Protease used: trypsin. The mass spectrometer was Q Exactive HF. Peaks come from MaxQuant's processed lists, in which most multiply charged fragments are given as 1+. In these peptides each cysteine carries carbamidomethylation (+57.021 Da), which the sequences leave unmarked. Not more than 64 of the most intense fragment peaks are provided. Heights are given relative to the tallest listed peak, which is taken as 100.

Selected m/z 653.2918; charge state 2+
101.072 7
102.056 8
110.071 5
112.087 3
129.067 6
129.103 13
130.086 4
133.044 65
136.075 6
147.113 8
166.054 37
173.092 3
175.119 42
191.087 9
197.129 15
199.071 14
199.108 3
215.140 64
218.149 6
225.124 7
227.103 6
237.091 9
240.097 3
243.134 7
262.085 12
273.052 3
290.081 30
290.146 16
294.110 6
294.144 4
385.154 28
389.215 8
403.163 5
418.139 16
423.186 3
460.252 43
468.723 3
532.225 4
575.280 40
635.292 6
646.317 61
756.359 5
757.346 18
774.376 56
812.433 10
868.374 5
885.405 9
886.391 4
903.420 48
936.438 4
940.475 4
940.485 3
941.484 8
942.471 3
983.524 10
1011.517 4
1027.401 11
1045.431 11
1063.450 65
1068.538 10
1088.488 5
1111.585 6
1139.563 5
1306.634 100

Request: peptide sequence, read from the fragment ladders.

The precursor m/z of 653.2918 at charge 2+ translates to a neutral mass of 1304.569 Da.

y series from the C-terminal end, starting value H2O + H+ (19.018):
y1 175.119: +156.101 = R
y2 290.146: +115.027 = D
y3 389.215: +99.069 = V
y4 460.252: +71.037 = A
y5 575.280: +115.028 = D
y6 646.317: +71.037 = A
y7 774.376: +128.059 = Q
y8 903.420: +129.044 = E
y9 1063.450: +160.030 = C(+57.02)
Remainder from the last y ion to MH+: 242.13 = tentatively E + L/I, or K + N, order unknown

b ions: N-terminus first, starting mass one proton (1.007):
b2 243.134: +242.127 = tentatively E + L/I, or K + N, order unknown
b3 403.163: +160.029 = C(+57.02)

Combined: [242.127]CEQADAVDR. These steps give only the mass of each gap.

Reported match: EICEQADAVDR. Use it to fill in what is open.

EI weighs 242.127, for the gap of 242.127.
Whole peptide: calculated 1304.567 Da, measured 1304.569.

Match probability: 0.99
Identified fragments:
175.12: y1 +R
290.15: y2 +D
389.22: y3 +V
460.25: y4 +A
575.28: y5 +D
646.32: y6 +A
774.38: y7 +Q
903.42: y8 +E
1063.45: y9 +C
532.23: y9++
243.13: b2 +EI
403.16: b3 +C
756.36: y7-H2O
757.35: y7-NH3
885.41: y8-H2O
886.39: y8-NH3
1045.43: y9-H2O
225.12: b2-H2O
385.15: b3-H2O
102.06: a1
215.14: a2
262.09: int CE-CO
290.08: int CE
418.14: int CEQ
101.07: Q immonium
112.09: R-NH3 immonium
133.04: C(cam) immonium